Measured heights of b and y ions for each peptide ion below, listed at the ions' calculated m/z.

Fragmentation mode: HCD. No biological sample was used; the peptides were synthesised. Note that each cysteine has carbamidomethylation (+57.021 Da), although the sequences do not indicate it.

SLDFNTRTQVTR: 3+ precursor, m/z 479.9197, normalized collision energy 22
#1 201.1234 (rel. int. 12) "b(2)"
#2 316.1503 (rel. int. 4) "b(3)"
#3 431.2487 (rel. int. 2) "y(7) 2+"
#4 488.2701 (rel. int. 6) "y(8) 2+"
#5 561.8044 (rel. int. 15) "y(9) 2+"
#6 619.3178 (rel. int. 100) "y(10) 2+"
#7 675.8599 (rel. int. 2) "y(11) 2+"

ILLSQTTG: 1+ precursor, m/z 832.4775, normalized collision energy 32
#1 177.0870 (rel. int. 8) "y(2)"
#2 227.1754 (rel. int. 100) "b(2)"
#3 278.1347 (rel. int. 15) "y(3)"
#4 340.2595 (rel. int. 22) "b(3)"
#5 406.1932 (rel. int. 7) "y(4)"
#6 427.2915 (rel. int. 13) "b(4)"
#7 493.2253 (rel. int. 7) "y(5)"
#8 555.3501 (rel. int. 6) "b(5)"
#9 606.3093 (rel. int. 3) "y(6)"
#10 656.3978 (rel. int. 7) "b(6)"

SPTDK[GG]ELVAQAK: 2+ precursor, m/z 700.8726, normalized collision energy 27
#1 147.1128 (rel. int. 34) "y(1)"
#2 185.0921 (rel. int. 25) "b(2)"
#3 218.1499 (rel. int. 45) "y(2)"
#4 286.1397 (rel. int. 18) "b(3)"
#5 346.2085 (rel. int. 25) "y(3)"
#6 401.1667 (rel. int. 28) "b(4)"
#7 417.2456 (rel. int. 84) "y(4)"
#8 500.7929 (rel. int. 14) "y(8) 2+"
#9 516.3140 (rel. int. 34) "y(5)"
#10 558.3064 (rel. int. 15) "y(9) 2+"
#11 608.8303 (rel. int. 79) "y(10) 2+"
#12 627.8199 (rel. int. 9) "b(11) 2+"
#13 629.3981 (rel. int. 40) "y(6)"
#14 643.3046 (rel. int. 35) "b(5)"
#15 657.3566 (rel. int. 100) "y(11) 2+"
#16 758.4407 (rel. int. 61) "y(7)"
#17 772.3472 (rel. int. 27) "b(6)"
#18 885.4312 (rel. int. 27) "b(7)"
#19 984.4996 (rel. int. 58) "b(8)"
#20 1000.5786 (rel. int. 51) "y(8)"
#21 1055.5367 (rel. int. 23) "b(9)"
#22 1115.6055 (rel. int. 57) "y(9)"
#23 1183.5953 (rel. int. 25) "b(10)"
#24 1216.6532 (rel. int. 49) "y(10)"
#25 1254.6324 (rel. int. 17) "b(11)"

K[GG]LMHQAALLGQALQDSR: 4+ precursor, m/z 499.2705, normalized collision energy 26
#1 175.1190 (rel. int. 2) "y(1)"
#2 253.1219 (rel. int. 4) "y(4) 2+"
#3 262.1510 (rel. int. 26) "y(2)"
#4 309.6639 (rel. int. 12) "y(5) 2+"
#5 345.1825 (rel. int. 3) "y(6) 2+"
#6 356.2292 (rel. int. 2) "b(2)"
#7 374.2147 (rel. int. 1) "b(9) 3+"
#8 376.6972 (rel. int. 1) "b(5) 2+"
#9 377.1779 (rel. int. 24) "y(3)"
#10 393.2219 (rel. int. 4) "b(10) 3+"
#11 412.2158 (rel. int. 2) "b(6) 2+"
#12 435.9081 (rel. int. 4) "b(11) 3+"
#13 447.7343 (rel. int. 17) "b(7) 2+"
#14 459.5871 (rel. int. 5) "b(12) 3+"
#15 504.2764 (rel. int. 49) "b(8) 2+"
#16 505.2365 (rel. int. 100) "y(4)"
#17 560.8184 (rel. int. 53) "b(9) 2+"
#18 589.3292 (rel. int. 29) "b(10) 2+"
#19 618.3206 (rel. int. 44) "y(5)"
#20 624.3286 (rel. int. 2) "b(4)"
#21 653.3585 (rel. int. 43) "b(11) 2+"
#22 688.8770 (rel. int. 46) "b(12) 2+"
#23 689.3577 (rel. int. 57) "y(6)"
#24 745.4190 (rel. int. 1) "b(13) 2+"
#25 823.4243 (rel. int. 2) "b(6)"
#26 874.4377 (rel. int. 3) "y(8)"
#27 894.4614 (rel. int. 8) "b(7)"
#28 1007.5455 (rel. int. 14) "b(8)"
#29 1120.6295 (rel. int. 4) "b(9)"
#30 1177.6510 (rel. int. 3) "b(10)"

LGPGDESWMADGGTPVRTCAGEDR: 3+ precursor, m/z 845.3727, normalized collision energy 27
#1 171.1128 (rel. int. 10) "b(2)"
#2 175.1190 (rel. int. 28) "y(1)"
#3 268.1656 (rel. int. 5) "b(3)"
#4 290.1459 (rel. int. 21) "y(2)"
#5 325.1870 (rel. int. 3) "b(4)"
#6 440.2140 (rel. int. 13) "b(5)"
#7 569.2566 (rel. int. 5) "b(6)"
#8 580.7775 (rel. int. 13) "y(10) 2+"
#9 631.3013 (rel. int. 3) "y(11) 2+"
#10 656.2886 (rel. int. 3) "b(7)"
#11 659.8121 (rel. int. 5) "y(12) 2+"
#12 688.3228 (rel. int. 100) "y(13) 2+"
#13 745.8362 (rel. int. 36) "y(14) 2+"
#14 781.3548 (rel. int. 85) "y(15) 2+"
#15 842.3679 (rel. int. 3) "b(8)"
#16 846.8751 (rel. int. 90) "y(16) 2+"
#17 939.9147 (rel. int. 77) "y(17) 2+"
#18 983.4307 (rel. int. 95) "y(18) 2+"
#19 1047.9520 (rel. int. 51) "y(19) 2+"
#20 1105.4655 (rel. int. 31) "y(20) 2+"
#21 1133.9762 (rel. int. 44) "y(21) 2+"
#22 1182.5026 (rel. int. 13) "y(22) 2+"
#23 1211.0133 (rel. int. 10) "y(23) 2+"

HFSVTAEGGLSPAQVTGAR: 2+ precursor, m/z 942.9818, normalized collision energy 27
#1 175.1190 (rel. int. 6) "y(1)"
#2 285.1346 (rel. int. 100) "b(2)"
#3 303.1775 (rel. int. 6) "y(3)"
#4 372.1666 (rel. int. 18) "b(3)"
#5 404.2252 (rel. int. 12) "y(4)"
#6 471.2350 (rel. int. 29) "b(4)"
#7 503.2936 (rel. int. 12) "y(5)"
#8 572.2827 (rel. int. 18) "b(5)"
#9 643.3198 (rel. int. 24) "b(6)"
#10 772.3624 (rel. int. 41) "b(7)"
#11 799.4421 (rel. int. 53) "y(8)"
#12 829.3839 (rel. int. 18) "b(8)"
#13 874.4523 (rel. int. 6) "y(18) 2+"
#14 886.4741 (rel. int. 53) "y(9)"
#15 999.4894 (rel. int. 35) "b(10)"
#16 1056.5796 (rel. int. 29) "y(11)"
#17 1086.5215 (rel. int. 35) "b(11)"
#18 1113.6011 (rel. int. 82) "y(12)"
#19 1242.6437 (rel. int. 53) "y(13)"
#20 1313.6808 (rel. int. 41) "y(14)"
#21 1414.7285 (rel. int. 53) "y(15)"
#22 1481.7383 (rel. int. 6) "b(15)"
#23 1513.7969 (rel. int. 18) "y(16)"
#24 1582.7860 (rel. int. 6) "b(16)"
#25 1600.8290 (rel. int. 76) "y(17)"
#26 1747.8973 (rel. int. 6) "y(18)"

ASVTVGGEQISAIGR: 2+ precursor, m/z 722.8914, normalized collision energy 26
#1 159.0764 (rel. int. 3) "b(2)"
#2 175.1190 (rel. int. 1) "y(1)"
#3 232.1404 (rel. int. 14) "y(2)"
#4 258.1448 (rel. int. 5) "b(3)"
#5 345.2245 (rel. int. 4) "y(3)"
#6 359.1925 (rel. int. 15) "b(4)"
#7 416.2616 (rel. int. 5) "y(4)"
#8 458.2609 (rel. int. 4) "b(5)"
#9 494.2645 (rel. int. 1) "y(10) 2+"
#10 503.2936 (rel. int. 17) "y(5)"
#11 515.2824 (rel. int. 1) "b(6)"
#12 543.7988 (rel. int. 5) "y(11) 2+"
#13 594.3226 (rel. int. 9) "y(12) 2+"
#14 616.3777 (rel. int. 8) "y(6)"
#15 643.8568 (rel. int. 3) "y(13) 2+"
#16 744.4363 (rel. int. 10) "y(7)"
#17 829.4050 (rel. int. 2) "b(9)"
#18 873.4789 (rel. int. 5) "y(8)"
#19 930.5003 (rel. int. 20) "y(9)"
#20 942.4891 (rel. int. 3) "b(10)"
#21 987.5218 (rel. int. 100) "y(10)"
#22 1029.5211 (rel. int. 1) "b(11)"
#23 1086.5902 (rel. int. 22) "y(11)"
#24 1100.5582 (rel. int. 1) "b(12)"
#25 1187.6378 (rel. int. 14) "y(12)"

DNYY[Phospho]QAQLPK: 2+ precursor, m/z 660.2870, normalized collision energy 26
#1 147.1128 (rel. int. 9) "y(1)"
#2 230.0771 (rel. int. 55) "b(2)"
#3 244.1656 (rel. int. 100) "y(2)"
#4 357.2496 (rel. int. 34) "y(3)"
#5 393.1405 (rel. int. 13) "b(3)"
#6 485.3082 (rel. int. 15) "y(4)"
#7 545.7521 (rel. int. 78) "y(8) 2+"
#8 556.3453 (rel. int. 29) "y(5)"
#9 602.7736 (rel. int. 5) "y(9) 2+"
#10 636.1701 (rel. int. 13) "b(4)"
#11 684.4039 (rel. int. 48) "y(6)"
#12 764.2287 (rel. int. 7) "b(5)"
#13 835.2658 (rel. int. 10) "b(6)"
#14 927.4335 (rel. int. 69) "y(7)"
#15 963.3244 (rel. int. 9) "b(7)"
#16 1076.4084 (rel. int. 19) "b(8)"
#17 1090.4969 (rel. int. 32) "y(8)"

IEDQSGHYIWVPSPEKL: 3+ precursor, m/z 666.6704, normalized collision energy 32
#1 132.1019 (rel. int. 1) "y(1)"
#2 243.1339 (rel. int. 30) "b(2)"
#3 243.6497 (rel. int. 2) "y(4) 2+"
#4 260.1969 (rel. int. 25) "y(2)"
#5 335.6921 (rel. int. 27) "y(6) 2+"
#6 358.1609 (rel. int. 6) "b(3)"
#7 384.1696 (rel. int. 3) "b(7) 2+"
#8 389.2395 (rel. int. 5) "y(3)"
#9 465.7012 (rel. int. 9) "b(8) 2+"
#10 486.2922 (rel. int. 65) "y(4)"
#11 522.2433 (rel. int. 2) "b(9) 2+"
#12 573.3243 (rel. int. 16) "y(5)"
#13 615.2829 (rel. int. 9) "b(10) 2+"
#14 664.8171 (rel. int. 3) "b(11) 2+"
#15 670.3770 (rel. int. 100) "y(6)"
#16 756.8959 (rel. int. 3) "y(13) 2+"
#17 767.3318 (rel. int. 11) "b(7)"
#18 769.4454 (rel. int. 14) "y(7)"
#19 878.4387 (rel. int. 16) "y(15) 2+"
#20 930.3952 (rel. int. 27) "b(8)"
#21 933.9547 (rel. int. 3) "b(16) 2+"
#22 942.9600 (rel. int. 11) "y(16) 2+"
#23 955.5247 (rel. int. 13) "y(8)"
#24 1043.4792 (rel. int. 31) "b(9)"
#25 1068.6088 (rel. int. 7) "y(9)"
#26 1229.5586 (rel. int. 14) "b(10)"
#27 1328.6270 (rel. int. 7) "b(11)"

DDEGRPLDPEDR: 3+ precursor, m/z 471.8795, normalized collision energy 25
#1 175.1190 (rel. int. 5) "y(1)"
#2 231.0612 (rel. int. 28) "b(2)"
#3 258.6243 (rel. int. 33) "y(4) 2+"
#4 290.1459 (rel. int. 6) "y(2)"
#5 316.1377 (rel. int. 3) "y(5) 2+"
#6 335.6432 (rel. int. 2) "b(6) 2+"
#7 360.1038 (rel. int. 4) "b(3)"
#8 392.1852 (rel. int. 3) "b(7) 2+"
#9 419.1885 (rel. int. 4) "y(3)"
#10 421.2061 (rel. int. 4) "y(7) 2+"
#11 449.6987 (rel. int. 4) "b(8) 2+"
#12 499.2567 (rel. int. 3) "y(8) 2+"
#13 516.2413 (rel. int. 54) "y(4)"
#14 527.7675 (rel. int. 70) "y(9) 2+"
#15 573.2263 (rel. int. 4) "b(5)"
#16 592.2888 (rel. int. 100) "y(10) 2+"
#17 631.2682 (rel. int. 7) "y(5)"
#18 649.8022 (rel. int. 12) "y(11) 2+"
#19 783.3632 (rel. int. 3) "b(7)"
#20 841.4050 (rel. int. 2) "y(7)"
#21 898.3901 (rel. int. 8) "b(8)"